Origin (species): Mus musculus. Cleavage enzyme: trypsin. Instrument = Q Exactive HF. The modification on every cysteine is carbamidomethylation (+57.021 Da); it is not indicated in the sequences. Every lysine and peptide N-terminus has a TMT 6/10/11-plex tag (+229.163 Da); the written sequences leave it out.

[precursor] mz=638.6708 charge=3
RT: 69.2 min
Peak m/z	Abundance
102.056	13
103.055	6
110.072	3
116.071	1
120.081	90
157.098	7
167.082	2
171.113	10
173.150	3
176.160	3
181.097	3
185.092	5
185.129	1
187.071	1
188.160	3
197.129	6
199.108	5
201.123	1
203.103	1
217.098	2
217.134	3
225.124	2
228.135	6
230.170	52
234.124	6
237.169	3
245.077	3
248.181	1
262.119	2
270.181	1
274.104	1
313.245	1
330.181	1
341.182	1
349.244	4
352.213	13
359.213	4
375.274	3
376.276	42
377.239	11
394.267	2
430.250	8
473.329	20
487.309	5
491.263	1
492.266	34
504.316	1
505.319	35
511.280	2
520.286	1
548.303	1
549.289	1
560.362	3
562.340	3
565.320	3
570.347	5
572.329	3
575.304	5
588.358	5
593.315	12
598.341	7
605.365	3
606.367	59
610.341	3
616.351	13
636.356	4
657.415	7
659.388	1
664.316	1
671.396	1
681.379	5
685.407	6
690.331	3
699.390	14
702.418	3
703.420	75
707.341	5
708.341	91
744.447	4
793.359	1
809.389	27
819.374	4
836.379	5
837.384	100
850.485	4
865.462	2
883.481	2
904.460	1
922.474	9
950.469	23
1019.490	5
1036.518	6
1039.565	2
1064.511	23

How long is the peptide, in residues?
Length: 12 residues.

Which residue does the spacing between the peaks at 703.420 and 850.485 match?
gap=147.065; residue=phenylalanine (F); residue mass=147.068

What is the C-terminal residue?
K = lysine.

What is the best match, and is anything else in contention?
FDTDELNFPTEK - very strong

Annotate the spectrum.
immonium E at 102.06 | immonium F at 120.08 | internal-PT-CO at 171.11 | internal-PT-H2O at 181.10 | internal-PT at 199.11 | internal-LN at 228.14 | intact tag at 230.17 | internal-NF-CO at 234.12 | internal-DE at 245.08 | internal-NF at 262.12 | a1 at 349.24 | y4++ at 352.21 | y1 at 376.28 | b1 at 377.24 | y2-H2O at 487.31 | b2 at 492.27 | y2 at 505.32 | a3 at 565.32 | b3-H2O at 575.30 | y3-H2O at 588.36 | b3 at 593.32 | y3 at 606.37 | y4-H2O at 685.41 | b4-H2O at 690.33 | y4 at 703.42 | b4 at 708.34 | a5 at 809.39 | b5-H2O at 819.37 | b5 at 837.38 | y5 at 850.49 | a6 at 922.47 | b6 at 950.47 | a7 at 1036.52 | b7 at 1064.51
Further peaks fit a co-eluting peptide: EAPATPSVGVIAVSGEISPSPK (4+), giving b2 at 430.25 | y2 at 473.33 | y3 at 560.36 | b4 at 598.34 | y4 at 657.42 | b5 at 699.39 | y5 at 744.45 | b9 at 1039.57